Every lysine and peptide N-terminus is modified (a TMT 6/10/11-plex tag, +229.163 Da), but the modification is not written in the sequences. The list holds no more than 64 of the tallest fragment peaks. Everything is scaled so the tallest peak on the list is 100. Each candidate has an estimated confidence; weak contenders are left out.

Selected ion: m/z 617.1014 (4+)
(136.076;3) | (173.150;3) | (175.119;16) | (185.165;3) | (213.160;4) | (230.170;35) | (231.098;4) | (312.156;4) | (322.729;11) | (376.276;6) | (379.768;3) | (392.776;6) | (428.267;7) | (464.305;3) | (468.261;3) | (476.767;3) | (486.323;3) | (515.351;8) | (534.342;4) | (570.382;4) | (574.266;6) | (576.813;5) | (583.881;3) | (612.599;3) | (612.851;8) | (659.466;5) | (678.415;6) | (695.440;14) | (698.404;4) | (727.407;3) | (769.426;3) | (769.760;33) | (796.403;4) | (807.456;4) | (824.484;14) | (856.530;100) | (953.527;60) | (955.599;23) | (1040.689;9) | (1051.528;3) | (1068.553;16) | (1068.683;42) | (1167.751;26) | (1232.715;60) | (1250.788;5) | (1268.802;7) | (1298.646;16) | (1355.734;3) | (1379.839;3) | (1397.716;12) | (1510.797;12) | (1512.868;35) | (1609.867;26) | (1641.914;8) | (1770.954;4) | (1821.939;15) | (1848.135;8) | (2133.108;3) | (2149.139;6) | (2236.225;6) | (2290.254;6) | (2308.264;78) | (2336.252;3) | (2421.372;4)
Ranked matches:
1) GKPDVLVTEDEEYKR (99%)
Elemental formula: C101[13C]12H184N23[15N]3O34
Monoisotopic mass: 2464.3782 Da
Precursor error: -0.7 ppm
Share of listed intensity explained: 66%
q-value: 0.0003
Protein: Acetyl-CoA acetyltransferase, mitochondrial (ACAT1, A0A8C0YWR8)
Species: Canis lupus
Measured neutral mass: 2464.376 Da
Residues whose order the peaks leave open: G1-K2, P3-D4, Y13-K14
Peak annotations: {"b4": 856.530, "y5": 953.527, "b6": 1068.683, "cleaved tag": 230.170, "b10": 1512.868, "y11": 1609.867, "b7": 1167.751, "b5": 955.599, "y1": 175.119, "y8": 1298.646, "y6": 1068.553, "y13": 1821.939, "y3": 695.440, "y4": 824.484, "y10": 1510.797, "y9": 1397.716, "b2(2+)": 322.729, "a6": 1040.689, "b11": 1641.914, "precursor-NH3(4+)": 612.851, "y2-NH3": 515.351, "b8": 1268.802, "y3-NH3": 678.415, "b8-H2O": 1250.788, "b12": 1770.954, "internal-TE": 231.098, "internal-PDV": 312.156, "y4-NH3": 807.456, "internal-VL": 213.160, "immonium Y": 136.076, "y5-H2O(2+)": 468.261, "y6-NH3": 1051.528, "precursor-H2O(4+)": 612.599, "internal-VL-CO": 185.165, "b9-H2O": 1379.839}

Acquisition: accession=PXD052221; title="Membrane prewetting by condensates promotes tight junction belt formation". organism=Canis lupus familiaris. Sample conditions: strain: MDCK-II. Proteins were cut into peptides with trypsin. Instrument | Orbitrap Fusion Lumos.